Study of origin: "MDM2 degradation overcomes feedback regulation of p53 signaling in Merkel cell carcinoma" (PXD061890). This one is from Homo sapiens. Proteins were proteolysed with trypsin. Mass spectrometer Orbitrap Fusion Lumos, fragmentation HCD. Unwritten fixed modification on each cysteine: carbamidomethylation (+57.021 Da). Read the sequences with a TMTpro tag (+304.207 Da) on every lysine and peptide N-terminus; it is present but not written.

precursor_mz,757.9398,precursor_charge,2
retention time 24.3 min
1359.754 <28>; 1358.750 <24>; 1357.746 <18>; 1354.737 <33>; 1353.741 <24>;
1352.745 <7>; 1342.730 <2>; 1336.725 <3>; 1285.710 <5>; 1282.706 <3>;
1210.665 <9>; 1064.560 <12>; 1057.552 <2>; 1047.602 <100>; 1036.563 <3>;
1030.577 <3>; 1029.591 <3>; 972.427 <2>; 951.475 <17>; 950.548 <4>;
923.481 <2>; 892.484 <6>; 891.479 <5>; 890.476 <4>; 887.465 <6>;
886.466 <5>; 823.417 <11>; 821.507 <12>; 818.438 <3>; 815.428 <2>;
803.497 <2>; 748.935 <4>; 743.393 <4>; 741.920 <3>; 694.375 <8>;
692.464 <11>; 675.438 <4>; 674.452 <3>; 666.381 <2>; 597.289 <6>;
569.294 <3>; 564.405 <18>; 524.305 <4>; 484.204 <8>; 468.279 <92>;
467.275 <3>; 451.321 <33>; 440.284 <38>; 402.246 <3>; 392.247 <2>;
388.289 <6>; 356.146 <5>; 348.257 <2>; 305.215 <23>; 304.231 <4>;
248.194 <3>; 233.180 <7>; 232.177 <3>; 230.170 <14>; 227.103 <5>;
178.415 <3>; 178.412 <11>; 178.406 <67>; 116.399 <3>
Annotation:
y1 451.32
y2 564.41
y3 692.46
y4 821.51
y5 950.55
y6 1047.60
y6^2 524.31
b1 468.28
b3 694.38
b4 823.42
b5 951.48
b6 1064.56
y3-H2O 674.45
y3-NH3 675.44
y4-H2O 803.50
y6-H2O 1029.59
y6-NH3 1030.58
a1 440.28
a3 666.38
a5 923.48
a6 1036.56
precursor-H2O^2 748.94
int PE 227.10
int PEE 356.15
int PEEQ 484.20
int PEEQL 597.29
whole tag 305.22
Best candidate: YPEEQLK (secure)
Modifications: only the fixed ones
Molecular formula: C57[13C]14H113N11[15N]4O20
Calculated mass: 1513.8637 Da
Measured neutral mass: 1513.865 Da
Residues whose order the peaks leave open: none